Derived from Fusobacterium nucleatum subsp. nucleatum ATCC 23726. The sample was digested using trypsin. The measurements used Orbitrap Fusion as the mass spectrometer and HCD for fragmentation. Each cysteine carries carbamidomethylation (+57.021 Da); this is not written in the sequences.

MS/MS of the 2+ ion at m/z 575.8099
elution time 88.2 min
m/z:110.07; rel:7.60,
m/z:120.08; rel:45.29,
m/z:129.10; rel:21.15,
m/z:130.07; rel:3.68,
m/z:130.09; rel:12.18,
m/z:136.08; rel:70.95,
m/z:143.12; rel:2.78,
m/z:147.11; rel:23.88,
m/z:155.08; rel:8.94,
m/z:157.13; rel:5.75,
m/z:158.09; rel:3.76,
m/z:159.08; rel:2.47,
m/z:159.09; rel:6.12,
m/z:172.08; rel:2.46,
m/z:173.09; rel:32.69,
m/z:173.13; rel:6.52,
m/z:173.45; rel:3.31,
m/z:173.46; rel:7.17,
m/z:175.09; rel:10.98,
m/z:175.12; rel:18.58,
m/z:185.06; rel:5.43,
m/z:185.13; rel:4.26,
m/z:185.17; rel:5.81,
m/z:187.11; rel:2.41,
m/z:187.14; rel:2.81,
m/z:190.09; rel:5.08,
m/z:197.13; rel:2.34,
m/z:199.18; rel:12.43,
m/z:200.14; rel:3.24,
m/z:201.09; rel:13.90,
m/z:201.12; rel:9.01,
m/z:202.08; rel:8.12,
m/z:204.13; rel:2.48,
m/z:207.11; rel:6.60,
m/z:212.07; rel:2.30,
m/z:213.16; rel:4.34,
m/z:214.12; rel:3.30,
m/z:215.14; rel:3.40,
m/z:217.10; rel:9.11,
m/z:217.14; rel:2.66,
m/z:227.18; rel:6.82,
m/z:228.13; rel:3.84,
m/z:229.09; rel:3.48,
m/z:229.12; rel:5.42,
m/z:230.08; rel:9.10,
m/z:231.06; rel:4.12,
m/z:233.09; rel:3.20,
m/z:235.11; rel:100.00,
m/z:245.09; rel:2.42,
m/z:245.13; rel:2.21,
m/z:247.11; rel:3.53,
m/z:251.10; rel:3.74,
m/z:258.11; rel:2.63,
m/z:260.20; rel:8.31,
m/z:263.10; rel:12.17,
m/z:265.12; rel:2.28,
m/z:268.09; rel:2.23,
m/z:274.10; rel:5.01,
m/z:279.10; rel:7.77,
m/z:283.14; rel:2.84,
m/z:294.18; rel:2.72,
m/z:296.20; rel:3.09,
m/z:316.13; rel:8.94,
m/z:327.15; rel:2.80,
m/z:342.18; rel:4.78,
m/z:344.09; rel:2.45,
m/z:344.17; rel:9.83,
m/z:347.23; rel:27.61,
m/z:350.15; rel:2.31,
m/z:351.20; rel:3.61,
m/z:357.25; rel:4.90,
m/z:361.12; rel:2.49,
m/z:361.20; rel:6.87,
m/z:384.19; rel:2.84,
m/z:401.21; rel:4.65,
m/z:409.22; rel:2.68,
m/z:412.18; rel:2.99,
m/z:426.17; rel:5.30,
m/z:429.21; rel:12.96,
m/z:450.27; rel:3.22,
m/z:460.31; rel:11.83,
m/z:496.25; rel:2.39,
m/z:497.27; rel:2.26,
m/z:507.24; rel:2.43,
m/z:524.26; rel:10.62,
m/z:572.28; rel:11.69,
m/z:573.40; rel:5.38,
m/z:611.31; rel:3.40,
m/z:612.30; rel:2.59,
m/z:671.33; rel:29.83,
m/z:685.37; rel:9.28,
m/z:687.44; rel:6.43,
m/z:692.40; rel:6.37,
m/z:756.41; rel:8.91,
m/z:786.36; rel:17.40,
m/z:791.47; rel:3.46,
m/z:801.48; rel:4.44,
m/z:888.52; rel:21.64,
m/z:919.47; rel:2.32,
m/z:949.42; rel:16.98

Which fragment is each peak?
147.11 y1 +K | 260.20 y2 +L | 347.23 y3 +S | 460.31 y4 +I | 573.40 y5 +L | 687.44 y6 +N | 801.48 y7 +N | 888.52 y8 +S | 263.10 b2 +DF | 129.10 y1-H2O | 130.09 y1-NH3 | 245.09 b2-H2O | 235.11 a2 | 316.13 int SNN | 342.18 int NNL | 429.21 int SNNL | 120.08 imm. F

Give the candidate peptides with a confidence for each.
1. DFSNNLISLK, probability 0.99

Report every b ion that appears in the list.
b2.

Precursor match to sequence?
By calculation the m/z is 575.8088, which means an error of +2.0 ppm.

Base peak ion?
m/z 235.11 is a2: the first 2 residues (DF), charge 1+, minus CO.

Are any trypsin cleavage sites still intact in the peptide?
No missed sites.